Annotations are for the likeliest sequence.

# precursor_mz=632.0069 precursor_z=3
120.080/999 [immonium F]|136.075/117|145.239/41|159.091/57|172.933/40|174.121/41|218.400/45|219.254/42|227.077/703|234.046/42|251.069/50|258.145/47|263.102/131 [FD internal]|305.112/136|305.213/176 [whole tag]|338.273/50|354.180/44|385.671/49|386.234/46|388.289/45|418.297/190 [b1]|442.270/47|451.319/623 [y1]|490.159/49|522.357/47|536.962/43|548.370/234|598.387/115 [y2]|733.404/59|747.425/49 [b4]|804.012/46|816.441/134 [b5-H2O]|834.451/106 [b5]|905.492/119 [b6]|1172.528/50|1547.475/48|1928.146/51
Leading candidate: [+304.2071]-IVDDSAFDEFK[+304.2071] (0.99)
Calculated mass: 1893.0017 Da | Cleavages seen: 6 of 10 | Precursor neutral mass: 1892.999 Da | Residues the ladder does not order: V2-D4, F7-E9

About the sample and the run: Protease for the digest: trypsin. Note that the instrument was Orbitrap Exploris 480. Multiply charged fragments may be listed at their singly charged m/z, since the data were charge-deconvoluted.